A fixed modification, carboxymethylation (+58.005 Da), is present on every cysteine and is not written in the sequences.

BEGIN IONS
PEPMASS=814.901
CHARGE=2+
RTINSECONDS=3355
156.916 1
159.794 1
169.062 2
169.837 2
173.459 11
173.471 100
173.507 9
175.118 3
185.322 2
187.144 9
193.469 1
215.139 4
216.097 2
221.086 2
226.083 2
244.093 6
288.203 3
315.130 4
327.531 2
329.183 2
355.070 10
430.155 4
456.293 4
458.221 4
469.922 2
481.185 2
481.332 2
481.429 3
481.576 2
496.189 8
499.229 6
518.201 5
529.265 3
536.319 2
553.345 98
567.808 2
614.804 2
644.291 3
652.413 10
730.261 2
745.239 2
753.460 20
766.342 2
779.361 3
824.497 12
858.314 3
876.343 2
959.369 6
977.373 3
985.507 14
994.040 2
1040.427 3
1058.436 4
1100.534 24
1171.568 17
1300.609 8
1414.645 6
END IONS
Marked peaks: 175.118 is y1 +R; 288.203 is y2 +I; 456.293 is y4 +PA; 553.345 is y5 +P; 652.413 is y6 +V; 753.460 is y7 +T; 824.497 is y8 +A; 985.507 is y9 +C; 1100.534 is y10 +D; 1171.568 is y11 +A; 1300.609 is y12 +E; 1414.645 is y13 +N; 215.139 is b2 +TL; 329.183 is b3 +N; 458.221 is b4 +E; 529.265 is b5 +A; 644.291 is b6 +D; 876.343 is b8 +CA; 977.373 is b9 +T; 536.319 is y5-17; 858.314 is b8-18; 959.369 is b9-18; 1058.436 is b10-18; 187.144 is a2; 216.097 is internal NE-28; 226.083 is internal NE-18; 244.093 is internal NE; 315.130 is internal NEA; 430.155 is internal NEAD
Proposed sequence: TLNEADCATVPPAIR
Reliability: secure, 99%
PTMs: only the fixed ones
Chemical formula: C68H113N19O25S
Calculated monoisotopic mass: 1627.7876 Da
Matched intensity: 60%
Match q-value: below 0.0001
Measured neutral mass: 1627.787 Da
Residues the ladder does not order: T1-L2, P12-A13

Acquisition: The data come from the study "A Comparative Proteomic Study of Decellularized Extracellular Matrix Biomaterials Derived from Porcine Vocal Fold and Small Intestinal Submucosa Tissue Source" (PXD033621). Source species: Sus scrofa. The sample: material: vocal fold; treatment: decellularized. Protease: trypsin. Data acquired on Orbitrap Fusion.